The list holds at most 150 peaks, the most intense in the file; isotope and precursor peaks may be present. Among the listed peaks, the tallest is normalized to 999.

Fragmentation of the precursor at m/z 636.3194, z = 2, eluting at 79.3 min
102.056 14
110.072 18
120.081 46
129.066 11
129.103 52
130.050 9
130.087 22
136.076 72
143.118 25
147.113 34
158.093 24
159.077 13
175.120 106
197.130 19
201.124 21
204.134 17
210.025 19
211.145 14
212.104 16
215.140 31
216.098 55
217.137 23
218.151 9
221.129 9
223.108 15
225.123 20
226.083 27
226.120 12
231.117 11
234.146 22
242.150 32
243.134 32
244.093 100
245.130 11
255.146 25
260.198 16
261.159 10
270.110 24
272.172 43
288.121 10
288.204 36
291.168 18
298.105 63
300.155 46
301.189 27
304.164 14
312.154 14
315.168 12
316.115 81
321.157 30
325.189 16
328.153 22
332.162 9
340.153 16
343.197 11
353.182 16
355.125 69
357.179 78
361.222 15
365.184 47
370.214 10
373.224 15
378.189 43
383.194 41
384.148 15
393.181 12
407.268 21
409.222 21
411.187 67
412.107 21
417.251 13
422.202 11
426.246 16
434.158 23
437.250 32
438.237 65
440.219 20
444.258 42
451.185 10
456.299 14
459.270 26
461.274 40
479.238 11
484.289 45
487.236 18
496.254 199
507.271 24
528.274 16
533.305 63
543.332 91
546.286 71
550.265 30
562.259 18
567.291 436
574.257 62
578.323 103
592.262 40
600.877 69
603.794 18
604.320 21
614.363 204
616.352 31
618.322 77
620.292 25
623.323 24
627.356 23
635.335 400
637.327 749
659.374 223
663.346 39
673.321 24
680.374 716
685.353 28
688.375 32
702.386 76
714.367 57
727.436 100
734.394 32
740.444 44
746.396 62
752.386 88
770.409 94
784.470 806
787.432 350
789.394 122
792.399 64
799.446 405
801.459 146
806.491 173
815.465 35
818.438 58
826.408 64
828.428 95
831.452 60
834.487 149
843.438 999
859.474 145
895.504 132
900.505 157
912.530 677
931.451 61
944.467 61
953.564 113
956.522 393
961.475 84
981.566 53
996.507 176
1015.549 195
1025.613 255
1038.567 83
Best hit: EGELYLAGTYR, 99%
Modifications: none
Elemental formula: C57H86N14O19
Share of listed intensity explained: 28%
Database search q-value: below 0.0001
Source protein: Regulator of chromosome condensation RCC1 (BN1205_034310, B9QGB2)
Location: 454-464
Organism: Toxoplasma gondii
Annotated peaks: {"102.06": "a1", "136.08": "immonium Y", "158.09": "y1-17", "159.08": "a2", "175.12": "y1", "242.15": "internal LAG", "288.12": "a3", "298.11": "b3-18", "300.16": "internal GEL", "316.12": "b3", "321.16": "y2-17", "343.20": "internal LAGT", "411.19": "b4-18", "422.20": "y3-17", "461.27": "internal LYLA", "496.25": "y4", "550.27": "y5-17", "567.29": "y5", "574.26": "b5-18", "592.26": "b5", "663.35": "y6-17", "680.37": "y6", "826.41": "y7-17", "843.44": "y7", "956.52": "y8"}
Probably co-isolated: NELQGLAVATPR, charge 2, m/z 634.85; its peaks: b2 244.09, y2 272.17, b3 357.18, y3 373.22, y4 444.26, y6 614.36, y8 784.47, y9 912.53, y10 1025.61

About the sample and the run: Species listed for the study: Homo sapiens and Toxoplasma gondii RH. Proteins were cut into peptides with trypsin. Note that the instrument was Q Exactive HF.